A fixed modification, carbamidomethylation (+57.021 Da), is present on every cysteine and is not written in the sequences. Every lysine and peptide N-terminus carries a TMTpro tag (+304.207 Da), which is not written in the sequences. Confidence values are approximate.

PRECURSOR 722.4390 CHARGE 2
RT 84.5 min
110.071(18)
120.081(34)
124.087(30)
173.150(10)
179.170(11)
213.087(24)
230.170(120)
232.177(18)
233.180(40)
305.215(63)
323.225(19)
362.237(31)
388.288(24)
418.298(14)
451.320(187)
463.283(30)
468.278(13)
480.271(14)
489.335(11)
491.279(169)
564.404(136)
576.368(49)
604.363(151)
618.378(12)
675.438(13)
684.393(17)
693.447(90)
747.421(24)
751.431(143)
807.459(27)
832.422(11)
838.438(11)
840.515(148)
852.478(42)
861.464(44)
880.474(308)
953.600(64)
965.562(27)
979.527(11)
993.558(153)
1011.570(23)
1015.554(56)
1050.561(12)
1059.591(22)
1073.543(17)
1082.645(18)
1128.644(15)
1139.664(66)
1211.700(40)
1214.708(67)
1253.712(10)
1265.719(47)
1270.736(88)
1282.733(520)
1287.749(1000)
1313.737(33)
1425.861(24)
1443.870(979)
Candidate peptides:
- GEIFELK, 99%
PTMs: only the fixed ones; Calculated monoisotopic mass: 1442.8630 Da; Precursor mass error: +0.3 ppm; Share of listed intensity explained: 53%; Neutral mass: 1442.863 Da; Stretches of unproven order: none
Peak labels: 120.081 imm(F), 305.215 whole tag, 362.237 b1, 451.320 y1, 463.283 a2, 491.279 b2, 564.404 y2, 576.368 a3, 604.363 b3, 675.438 y3-H2O, 693.447 y3, 751.431 b4, 840.515 y4, 852.478 a5, 880.474 b5, 953.600 y5, 965.562 a6, 993.558 b6, 1082.645 y6, 1443.870 prec

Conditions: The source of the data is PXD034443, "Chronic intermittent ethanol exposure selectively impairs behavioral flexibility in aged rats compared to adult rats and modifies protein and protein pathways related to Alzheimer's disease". The sample comes from Rattus norvegicus. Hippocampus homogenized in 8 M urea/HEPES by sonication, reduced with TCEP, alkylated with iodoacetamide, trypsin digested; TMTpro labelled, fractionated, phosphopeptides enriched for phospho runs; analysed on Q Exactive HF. Conditions of this sample: material: hippocampus; time: young adult (8 weeks old at start); tmt mix: ethanol gavage and water gavage rats; fraction: 4. Digested with trypsin. Instrument = Q Exactive HF.